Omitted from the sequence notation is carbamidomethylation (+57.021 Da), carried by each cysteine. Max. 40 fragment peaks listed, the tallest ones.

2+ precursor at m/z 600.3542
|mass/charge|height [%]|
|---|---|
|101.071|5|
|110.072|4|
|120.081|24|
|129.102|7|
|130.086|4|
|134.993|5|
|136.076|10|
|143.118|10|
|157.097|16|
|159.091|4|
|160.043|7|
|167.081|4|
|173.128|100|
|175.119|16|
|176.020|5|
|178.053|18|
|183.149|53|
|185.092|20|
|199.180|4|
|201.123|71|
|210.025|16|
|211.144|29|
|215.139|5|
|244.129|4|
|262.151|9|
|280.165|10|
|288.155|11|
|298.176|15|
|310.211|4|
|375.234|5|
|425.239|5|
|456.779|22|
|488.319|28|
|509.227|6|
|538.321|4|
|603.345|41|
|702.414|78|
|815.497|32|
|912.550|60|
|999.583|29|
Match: SLSPIVDLISR (firm)
Modified residues: none | Error: +1.4 ppm | Matched intensity: 83% | Bonds covered: 9 of 10 | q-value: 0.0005 | Precursor neutral mass: 1198.694 Da | Stretches of unproven order: S1-L2
Peak assignments: 173.128: a(2), 702.414: y(6), 201.123: b(2), 912.550: y(8), 183.149: int(PI-CO), 603.345: y(5), 815.497: y(7), 999.583: y(9), 211.144: int(PI), 488.319: y(4), 456.779: y(8)(2+), 185.092: int(SP), 175.119: y(1), 157.097: int(SP-CO), 298.176: int(LSP), 288.155: b(3), 280.165: int(LSP-H2O), 262.151: y(2), 375.234: y(3), 425.239: int(PIVD), 310.211: int(PIV), 167.081: int(SP-H2O), 538.321: int(PIVDL)

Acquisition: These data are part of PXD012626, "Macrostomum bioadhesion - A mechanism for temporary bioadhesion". Source species: Macrostomum lignano. The sample: strain: DV1; material: adhesive footprints. Proteins were subjected to digestion with trypsin. Setup: Q Exactive, HCD.